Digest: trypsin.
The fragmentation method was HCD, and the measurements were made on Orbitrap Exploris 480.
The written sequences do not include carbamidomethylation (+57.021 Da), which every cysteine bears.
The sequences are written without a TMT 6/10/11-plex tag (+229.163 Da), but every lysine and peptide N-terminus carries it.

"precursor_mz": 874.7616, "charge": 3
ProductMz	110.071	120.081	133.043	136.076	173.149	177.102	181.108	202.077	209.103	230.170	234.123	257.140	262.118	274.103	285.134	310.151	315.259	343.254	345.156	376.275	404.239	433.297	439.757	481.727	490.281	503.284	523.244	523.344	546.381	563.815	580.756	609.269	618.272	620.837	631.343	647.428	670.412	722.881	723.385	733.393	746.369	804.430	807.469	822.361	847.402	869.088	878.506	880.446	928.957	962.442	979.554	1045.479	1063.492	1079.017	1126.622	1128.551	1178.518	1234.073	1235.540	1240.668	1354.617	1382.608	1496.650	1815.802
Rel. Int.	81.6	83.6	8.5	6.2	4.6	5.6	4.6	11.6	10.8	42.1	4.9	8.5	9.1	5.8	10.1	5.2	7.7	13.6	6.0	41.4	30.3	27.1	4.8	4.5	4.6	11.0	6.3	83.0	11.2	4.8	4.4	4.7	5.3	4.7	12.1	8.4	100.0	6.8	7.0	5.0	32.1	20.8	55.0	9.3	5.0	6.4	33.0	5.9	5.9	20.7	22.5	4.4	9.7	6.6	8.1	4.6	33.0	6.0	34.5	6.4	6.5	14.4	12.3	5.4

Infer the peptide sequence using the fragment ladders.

The 3+ precursor at m/z 874.7616 corresponds to a neutral mass of 2621.263 Da.

From a start of water plus a proton (19.018), the y ions read from the C-terminal end:
y1 376.275: +357.257 = K(+229.16)
y2 523.344: +147.069 = F
y3 670.412: +147.068 = F
y4 807.469: +137.057 = H
y5 878.506: +71.037 = A
y6 979.554: +101.048 = T
y7 1126.622: +147.068 = F
y8 1240.668: +114.046 = N
From the last y ion up to MH+: 1381.60 = residues not identified by this step

b series, read from the N-terminus, starting from a proton (1.007):
b1 343.254: +342.247 = L/I with the terminal +229.16
b2 503.284: +160.030 = C(+57.02)
b3 631.343: +128.059 = Q
b4 746.369: +115.026 = D
b6 962.442: +216.073 = possibly D + T, or E + S
b7 1063.492: +101.050 = T
b8 1178.518: +115.026 = D
b9 1235.540: +57.022 = G
b10 1382.608: +147.068 = F
b11 1496.650: +114.042 = N
b? 1815.802: +319.152 = possibly R + Y

Reading, N- to C-terminus: LCQD{216.073}TDGFNFTAHFFK (unresolved stretches are given as masses). Read L as L or I.

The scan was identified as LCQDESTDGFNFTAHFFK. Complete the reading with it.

The gap of 216.073 is ES, calculated 216.075.
Total: 2621.263 Da calculated, 2621.263 Da from the precursor.

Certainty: 0.99
Identified fragments: 376.275 = y1; 523.344 = y2; 670.412 = y3; 807.469 = y4; 404.239 = y4 2+; 878.506 = y5; 439.757 = y5 2+; 979.554 = y6; 490.281 = y6 2+; 1126.622 = y7; 563.815 = y7 2+; 1240.668 = y8; 620.837 = y8 2+; 722.881 = y10 2+; 343.254 = b1; 503.284 = b2; 631.343 = b3; 746.369 = b4; 962.442 = b6; 1063.492 = b7; 1178.518 = b8; 1235.540 = b9; 1382.608 = b10; 1496.650 = b11; 1815.802 = b14; 1045.479 = b7-H2O; 315.259 = a1; 1354.617 = a10; 869.088 = precursor-NH3 3+; 181.108 = AH-CO internal; 209.103 = AH internal; 234.123 = FN-CO internal; 257.140 = HF-CO internal; 262.118 = FN internal; 274.103 = TDG internal; 285.134 = HF internal; 310.151 = TAH internal; 110.071 = H immonium; 120.081 = F immonium; 133.043 = C(cam) immonium; 230.170 = whole tag; 723.385 = y10 2+ isotope